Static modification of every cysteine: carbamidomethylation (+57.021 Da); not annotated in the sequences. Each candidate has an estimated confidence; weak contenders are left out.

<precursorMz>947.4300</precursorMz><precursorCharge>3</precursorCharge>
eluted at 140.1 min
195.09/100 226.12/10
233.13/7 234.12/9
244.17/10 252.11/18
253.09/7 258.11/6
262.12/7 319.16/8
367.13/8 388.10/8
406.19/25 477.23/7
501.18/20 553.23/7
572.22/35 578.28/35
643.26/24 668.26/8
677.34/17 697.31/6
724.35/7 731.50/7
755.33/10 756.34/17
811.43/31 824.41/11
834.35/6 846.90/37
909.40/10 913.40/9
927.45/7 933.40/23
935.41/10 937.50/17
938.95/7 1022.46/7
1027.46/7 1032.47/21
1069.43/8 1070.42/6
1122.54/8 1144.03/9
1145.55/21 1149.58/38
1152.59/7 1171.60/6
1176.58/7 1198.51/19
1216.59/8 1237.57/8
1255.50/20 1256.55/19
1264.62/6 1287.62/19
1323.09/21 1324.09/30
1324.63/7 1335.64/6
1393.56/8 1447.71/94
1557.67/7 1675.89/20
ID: GHGDSVDQLCWHPSNPDLFVTASGDK as its M+1 isotope
Assignment confidence: probable, 90%
Molecular formula: C122H179N35O42S; Calculated monoisotopic mass: 2838.2668 Da; Share of listed intensity explained: 45%; Source protein: THO complex subunit 3 (THOC3, Q96J01); Taxon: Homo sapiens; Neutral mass: 2839.268 Da (M+1 peak)
Ions assigned: y3 319.16; y4 406.19; y5 477.23; y6 578.28; y7 677.34; y8 824.41; y9 937.50; y11 1149.58; y14 1447.71; y14 2+ 724.35; y20 2+ 1144.03; y24 2+ 1323.09; b2 195.09; b3 252.11; b4 367.13; b6 553.23; b7 668.26; b9 909.40; b10 1069.43; b11 1255.50

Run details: Sample organism: Homo sapiens. Experimental condition: strain: OVISE; material: cultured cells; genotype: ARID1A mutant with tet-inducible wild-type ARID1A; treatment: vehicle (DMSO); time: 96 h; medium: RPMI 1640 with 10% fetal calf serum. Proteins were subjected to digestion with trypsin. Fragment ions were generated by HCD.